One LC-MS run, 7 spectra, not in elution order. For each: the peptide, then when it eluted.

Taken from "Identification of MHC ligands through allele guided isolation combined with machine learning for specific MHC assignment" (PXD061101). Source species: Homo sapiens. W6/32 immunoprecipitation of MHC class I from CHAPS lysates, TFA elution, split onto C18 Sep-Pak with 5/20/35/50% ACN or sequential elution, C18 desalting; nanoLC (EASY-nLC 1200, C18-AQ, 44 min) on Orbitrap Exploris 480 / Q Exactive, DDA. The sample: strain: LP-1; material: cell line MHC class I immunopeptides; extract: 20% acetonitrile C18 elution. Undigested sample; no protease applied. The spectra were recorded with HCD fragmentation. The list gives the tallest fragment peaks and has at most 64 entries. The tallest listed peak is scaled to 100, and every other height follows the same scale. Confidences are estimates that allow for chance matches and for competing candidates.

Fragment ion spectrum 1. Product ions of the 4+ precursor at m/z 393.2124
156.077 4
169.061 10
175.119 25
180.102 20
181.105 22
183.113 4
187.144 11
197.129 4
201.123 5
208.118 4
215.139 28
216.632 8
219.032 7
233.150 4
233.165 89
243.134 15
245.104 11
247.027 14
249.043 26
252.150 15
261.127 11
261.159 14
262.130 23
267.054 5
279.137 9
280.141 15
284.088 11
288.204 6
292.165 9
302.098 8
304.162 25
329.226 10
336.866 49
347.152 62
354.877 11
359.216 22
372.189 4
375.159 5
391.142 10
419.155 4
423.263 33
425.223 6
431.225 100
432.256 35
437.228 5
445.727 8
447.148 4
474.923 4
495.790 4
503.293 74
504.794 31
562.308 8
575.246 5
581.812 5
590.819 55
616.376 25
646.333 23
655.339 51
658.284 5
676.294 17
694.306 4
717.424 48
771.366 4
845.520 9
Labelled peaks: y1 +R (175.12); y2 +E (304.16); y3 +K (432.26); y3^2 (216.63); y4 +A (503.29); y4^2 (252.15); y5 +I (616.38); y6 +T (717.42); y6^2 (359.22); y7 +K (845.52); y7^2 (423.26); y8^2 +Y (504.79); y8^3 (336.87); y9^2 +D (562.31); y10^2 +G (590.82); y11^2 +E (655.34); y11^3 (437.23); y12^3 +I (474.92); b2 +FI (261.16); y3-NH3^2 (208.12); y8-H2O^2 (495.79); y10-H2O^2 (581.81); y11-H2O^2 (646.33); b3-H2O (372.19); a2 (233.17); int TI-CO (187.14); int TI-H2O (197.13); int TI (215.14); int IE (243.13); int EGD-H2O (284.09); int YK (292.17); int EGD (302.10)
What it could be:
#1 FIEGDYKTIAKER: very strong
Retention time: 32.5 min

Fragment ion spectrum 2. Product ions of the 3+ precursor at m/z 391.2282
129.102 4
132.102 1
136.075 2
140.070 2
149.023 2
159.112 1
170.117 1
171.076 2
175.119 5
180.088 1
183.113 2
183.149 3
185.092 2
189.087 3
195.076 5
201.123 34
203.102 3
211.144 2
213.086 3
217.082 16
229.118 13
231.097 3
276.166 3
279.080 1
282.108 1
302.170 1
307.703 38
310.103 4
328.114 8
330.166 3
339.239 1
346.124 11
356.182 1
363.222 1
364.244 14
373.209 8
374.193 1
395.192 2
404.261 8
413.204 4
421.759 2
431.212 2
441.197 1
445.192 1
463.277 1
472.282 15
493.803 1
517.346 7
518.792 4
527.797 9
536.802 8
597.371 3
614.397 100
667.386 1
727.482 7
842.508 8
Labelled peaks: y1 +R (175.12); y2 +T (276.17); y3 +K (404.26); y4 +L (517.35); y5 +P (614.40); y5^2 (307.70); y6 +I (727.48); y6^2 (364.24); y7 +D (842.51); y7^2 (421.76); y8^2 +T (472.28); y9^2 +E (536.80); b2 +VE (229.12); b3 +T (330.17); b4 +D (445.19); y5-NH3 (597.37); y8-H2O^2 (463.28); y9-H2O^2 (527.80); a2 (201.12); a3 (302.17); int IP-CO (183.15); int TD-CO (189.09); int ET-CO (203.10); int IP (211.14); int ET-H2O (213.09); int TD (217.08); int ET (231.10); int ETD-H2O (328.11); int PLK (339.24); int ETD (346.12)
What it could be:
#1 VETDIPLKTR: very strong
Retention time: 30.3 min

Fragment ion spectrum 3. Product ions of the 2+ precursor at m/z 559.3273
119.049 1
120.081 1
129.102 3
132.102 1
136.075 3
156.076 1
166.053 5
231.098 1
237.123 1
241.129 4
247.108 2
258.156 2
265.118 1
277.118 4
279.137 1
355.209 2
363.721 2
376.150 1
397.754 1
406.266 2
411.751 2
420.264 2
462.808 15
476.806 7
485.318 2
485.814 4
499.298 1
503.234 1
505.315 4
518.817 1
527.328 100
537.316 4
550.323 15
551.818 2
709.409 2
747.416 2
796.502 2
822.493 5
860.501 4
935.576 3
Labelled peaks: y1 +M[Oxidation] (166.05); y2 +I (279.14); y6 (747.42); y7 +L (860.50); b2 +TR (258.16); b6^2 (363.72); b7^2 +L (420.26); b8^2 +I (476.81); y7-CH4SO (796.50); b2-NH3 (241.13); b6-NH3 (709.41); b6-NH3^2 (355.21); b7-NH3 (822.49); b7-NH3^2 (411.75); b8-NH3 (935.58); parent-CH4SO^2 (527.33); parent-H2O^2 (550.32)
What it could be:
#1 TRLAQRLIM[Oxidation]: very strong
Retention time: 26.7 min

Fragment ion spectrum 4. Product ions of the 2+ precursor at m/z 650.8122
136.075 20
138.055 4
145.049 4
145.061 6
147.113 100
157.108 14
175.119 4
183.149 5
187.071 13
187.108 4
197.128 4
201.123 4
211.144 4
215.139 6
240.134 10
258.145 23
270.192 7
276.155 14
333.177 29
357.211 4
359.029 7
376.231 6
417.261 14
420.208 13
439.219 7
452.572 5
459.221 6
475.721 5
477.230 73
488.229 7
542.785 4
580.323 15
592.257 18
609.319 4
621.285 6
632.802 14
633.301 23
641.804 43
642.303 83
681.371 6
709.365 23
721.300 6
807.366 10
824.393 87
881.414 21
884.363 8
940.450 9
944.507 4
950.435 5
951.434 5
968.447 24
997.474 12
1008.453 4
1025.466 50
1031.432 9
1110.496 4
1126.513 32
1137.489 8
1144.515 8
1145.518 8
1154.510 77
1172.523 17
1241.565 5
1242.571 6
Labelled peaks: y1 +K (147.11); y2 +E (276.16); y3 +G (333.18); y4 +S (420.21); y5 +G (477.23); y6 +D (592.26); y7 +E (721.30); y8 +Y (884.36); y9 +F (1031.43); y10 +L (1144.52); b2 +RL (270.19); b3 +F (417.26); b4 +Y (580.32); b5 +E (709.37); b6 +D (824.39); b7 +G (881.41); b8 +S (968.45); b9 +G (1025.47); b10 +E (1154.51); y2-H2O (258.15); y5-H2O (459.22); y10-H2O (1126.51); b6-NH3 (807.37); b8-H2O (950.44); b8-H2O^2 (475.72); b10-NH3 (1137.49); a5 (681.37); a8 (940.45); a9 (997.47); parent-H2O^2 (641.80); parent-NH3^2 (642.30); int GS (145.06); int GE (187.07); imm(Y) (136.08); b8-H2O+i (951.43); y10+i (1145.52)
What it could be:
#1 RLFYEDGSGEK: very strong
Retention time: 24.3 min

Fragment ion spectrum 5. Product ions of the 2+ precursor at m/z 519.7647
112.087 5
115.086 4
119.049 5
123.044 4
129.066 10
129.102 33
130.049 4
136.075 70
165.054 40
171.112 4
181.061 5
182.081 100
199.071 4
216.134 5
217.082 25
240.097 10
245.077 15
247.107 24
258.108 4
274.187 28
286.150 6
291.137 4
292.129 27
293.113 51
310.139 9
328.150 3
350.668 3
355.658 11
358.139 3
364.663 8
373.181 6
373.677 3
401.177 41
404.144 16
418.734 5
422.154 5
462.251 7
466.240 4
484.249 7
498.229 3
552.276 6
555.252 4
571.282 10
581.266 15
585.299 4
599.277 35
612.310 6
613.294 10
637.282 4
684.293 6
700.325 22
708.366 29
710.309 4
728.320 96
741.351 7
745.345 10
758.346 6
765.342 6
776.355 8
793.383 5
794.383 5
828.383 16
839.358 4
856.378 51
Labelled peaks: y2 +VR (274.19); y4 +YD (552.28); y6 +GV (708.37); y7^2 +K (418.73); y8^2 +S (462.25); b7 (765.34); imm(R-NH3) (112.09); imm(Y) (136.08)
What it could be:
#1 DSKGVYDVR: strong
Retention time: 13.2 min

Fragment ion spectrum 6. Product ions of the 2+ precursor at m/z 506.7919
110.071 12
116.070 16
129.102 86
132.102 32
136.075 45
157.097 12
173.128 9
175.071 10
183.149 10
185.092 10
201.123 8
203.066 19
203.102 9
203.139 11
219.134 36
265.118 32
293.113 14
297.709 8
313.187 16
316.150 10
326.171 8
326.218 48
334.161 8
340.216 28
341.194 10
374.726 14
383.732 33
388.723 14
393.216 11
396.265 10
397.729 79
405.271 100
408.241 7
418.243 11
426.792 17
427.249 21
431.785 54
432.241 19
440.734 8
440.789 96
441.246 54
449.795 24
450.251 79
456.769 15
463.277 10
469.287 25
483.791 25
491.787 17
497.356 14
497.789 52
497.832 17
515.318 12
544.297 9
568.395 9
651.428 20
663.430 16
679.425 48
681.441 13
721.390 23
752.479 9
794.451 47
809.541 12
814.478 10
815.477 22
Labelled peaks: y1 +L (132.10); y2 +S (219.13); y3 +D (334.16); y5 +PI (544.30); y8^2 +PRK (463.28); b2 +SP (185.09); b3 +R (341.19); b4 +K (469.29); b6 +PI (679.43); b6^2 (340.22); b7 +D (794.45); b7^2 (397.73); b8^2 +S (441.25); y2-H2O (201.12); y3-H2O (316.15); b7-H2O^2 (388.72); b8-H2O^2 (432.24); a2 (157.10); a6 (651.43); parent-H2O^2 (497.79); int PID (326.17)
What it could be:
#1 SPRKPIDSL: very strong
Retention time: 19.5 min

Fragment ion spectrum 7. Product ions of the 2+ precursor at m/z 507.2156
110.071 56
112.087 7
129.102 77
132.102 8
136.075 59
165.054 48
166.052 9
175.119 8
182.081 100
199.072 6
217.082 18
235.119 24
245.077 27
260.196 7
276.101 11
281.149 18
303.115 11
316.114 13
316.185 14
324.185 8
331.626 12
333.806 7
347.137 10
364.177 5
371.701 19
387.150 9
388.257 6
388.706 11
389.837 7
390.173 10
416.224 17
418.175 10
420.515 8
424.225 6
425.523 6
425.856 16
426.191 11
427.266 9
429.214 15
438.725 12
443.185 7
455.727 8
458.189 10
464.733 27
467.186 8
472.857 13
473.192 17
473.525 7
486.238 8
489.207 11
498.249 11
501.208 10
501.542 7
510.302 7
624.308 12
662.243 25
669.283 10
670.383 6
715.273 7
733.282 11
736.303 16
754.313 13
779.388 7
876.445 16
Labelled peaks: y1 +Y (182.08); y2 +V (281.15); b2 +DE (245.08); b3 +A (316.11); b4 +A (387.15); b5 +A (458.19); b7 +M[Oxidation]G (662.24); b8 +A (733.28); b8-CH4SO (669.28); b8-H2O (715.27); a2 (217.08); int AM[Oxidation]G (276.10); int AAM[Oxidation]G (347.14); imm(Y) (136.08)
What it could be:
#1 DEAAAM[Oxidation]GAVY: very strong
Retention time: 27.2 min